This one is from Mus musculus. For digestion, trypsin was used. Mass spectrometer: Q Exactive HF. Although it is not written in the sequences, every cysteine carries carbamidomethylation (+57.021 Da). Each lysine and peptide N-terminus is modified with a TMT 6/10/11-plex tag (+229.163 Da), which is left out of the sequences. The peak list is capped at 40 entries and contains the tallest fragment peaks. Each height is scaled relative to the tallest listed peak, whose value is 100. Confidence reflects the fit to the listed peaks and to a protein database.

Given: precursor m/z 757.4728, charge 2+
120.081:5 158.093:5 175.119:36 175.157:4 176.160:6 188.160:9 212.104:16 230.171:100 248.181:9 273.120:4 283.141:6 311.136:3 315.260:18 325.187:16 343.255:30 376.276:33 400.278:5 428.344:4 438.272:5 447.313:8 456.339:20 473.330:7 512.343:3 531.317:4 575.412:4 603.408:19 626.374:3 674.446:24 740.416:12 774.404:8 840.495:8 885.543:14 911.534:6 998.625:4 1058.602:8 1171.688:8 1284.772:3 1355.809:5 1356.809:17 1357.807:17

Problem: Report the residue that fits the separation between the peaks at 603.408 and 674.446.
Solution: The gap comes to 71.038. The residue that fits is alanine (A), residue mass 71.037.

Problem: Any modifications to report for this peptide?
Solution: No reportable modification.

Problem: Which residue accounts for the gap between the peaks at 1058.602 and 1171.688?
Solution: Observed difference: 113.086. Matching residue: leucine or isoleucine (L/I). Residue mass: 113.084.

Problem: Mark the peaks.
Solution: 175.119 -> y1 +R; 840.495 -> y7; 911.534 -> y8 +A; 1058.602 -> y9 +F; 1171.688 -> y10 +L; 343.255 -> b1 +L; 456.339 -> b2 +L; 603.408 -> b3 +F; 674.446 -> b4 +A; 885.543 -> b6 +PN; 998.625 -> b7 +L; 158.093 -> y1-NH3; 273.120 -> y2-NH3; 315.260 -> a1; 428.344 -> a2; 575.412 -> a3; 212.104 -> int. PN; 283.141 -> int. APN; 325.187 -> int. PNL; 438.272 -> int. PNLL; 120.081 -> imm(F); 230.171 -> tag ion

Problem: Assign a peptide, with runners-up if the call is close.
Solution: LLFAPNLLLDR
Estimated probability: 0.99
Runners-up: nothing close

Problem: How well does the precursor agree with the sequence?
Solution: m/z (calc) = 757.4688; error = +5.3 ppm.

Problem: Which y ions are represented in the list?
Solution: y1, y7, y8, y9 and y10.

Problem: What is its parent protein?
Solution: Estrogen receptor (Esr1, P19785), residues 406 to 416.

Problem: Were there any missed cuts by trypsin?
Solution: Count: 0.